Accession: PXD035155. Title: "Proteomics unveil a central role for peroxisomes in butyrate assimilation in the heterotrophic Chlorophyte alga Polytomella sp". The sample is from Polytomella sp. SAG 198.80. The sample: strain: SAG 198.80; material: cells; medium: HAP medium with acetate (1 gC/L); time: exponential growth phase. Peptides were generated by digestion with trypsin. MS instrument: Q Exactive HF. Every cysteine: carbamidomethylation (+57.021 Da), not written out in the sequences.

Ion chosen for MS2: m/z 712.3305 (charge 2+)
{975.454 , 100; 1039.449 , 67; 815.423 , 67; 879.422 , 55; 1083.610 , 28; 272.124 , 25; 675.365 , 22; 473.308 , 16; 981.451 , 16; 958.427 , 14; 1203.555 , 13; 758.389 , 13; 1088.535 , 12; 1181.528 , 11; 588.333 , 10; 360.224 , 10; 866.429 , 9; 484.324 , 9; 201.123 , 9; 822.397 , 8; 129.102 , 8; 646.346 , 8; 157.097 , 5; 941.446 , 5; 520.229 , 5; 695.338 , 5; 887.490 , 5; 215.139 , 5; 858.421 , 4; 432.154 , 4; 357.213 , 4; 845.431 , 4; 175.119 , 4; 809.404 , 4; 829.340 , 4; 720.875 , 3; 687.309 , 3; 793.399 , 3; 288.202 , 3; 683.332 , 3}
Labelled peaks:
* 360.224 = y4
* 473.308 = y5
* 588.333 = y6
* 675.365 = y7
* 822.397 = y8
* 879.422 = y9
* 1039.449 = y10
* 520.229 = y10²⁺
* 157.097 = b2
* 272.124 = b3
* 815.423 = y9-CH4SO
* 975.454 = y10-CH4SO
* 1088.535 = y11-CH4SO
* 129.102 = a2
Sequences that fit:
1. GVDICGM[Oxidation]SDLGGVK	99%
Modifications: oxidation on M7
Molecular formula: C57H98N16O22S2
Precursor error: -1.3 ppm
Cleavages seen: 9 of 13
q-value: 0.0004
Source protein: Uncharacterized protein (PPAR00522_LOCUS3456, A0A7S0UNC4)
Residues: 18-31
Measured neutral mass: 1422.646 Da
Stretches of unproven order: G1-V2, G11-K14